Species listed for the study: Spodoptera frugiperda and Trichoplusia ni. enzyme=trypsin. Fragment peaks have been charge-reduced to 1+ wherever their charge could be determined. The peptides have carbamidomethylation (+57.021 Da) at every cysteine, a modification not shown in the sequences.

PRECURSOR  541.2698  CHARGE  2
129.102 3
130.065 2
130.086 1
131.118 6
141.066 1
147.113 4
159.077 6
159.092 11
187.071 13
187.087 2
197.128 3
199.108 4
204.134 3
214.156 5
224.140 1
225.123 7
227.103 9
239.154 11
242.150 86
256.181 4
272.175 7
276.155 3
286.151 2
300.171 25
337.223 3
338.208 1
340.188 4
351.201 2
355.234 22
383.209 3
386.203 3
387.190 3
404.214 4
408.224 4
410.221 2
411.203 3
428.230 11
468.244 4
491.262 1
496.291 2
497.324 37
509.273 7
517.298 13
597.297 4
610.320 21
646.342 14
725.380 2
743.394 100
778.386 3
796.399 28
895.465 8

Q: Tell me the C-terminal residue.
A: K (lysine).

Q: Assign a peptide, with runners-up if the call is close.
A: GEVWTTGFGK - 0.99

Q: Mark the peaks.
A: 796.399 = y7; 610.320 = y6; 187.071 = b2; 159.092 = imm(W); 895.465 = y8; 509.273 = y5; 159.077 = a2; 408.224 = y4; 147.113 = y1; 204.134 = y2; 778.386 = y7-H2O; 129.102 = y1-H2O; 351.201 = y3; 130.086 = y1-NH3; 491.262 = y5-H2O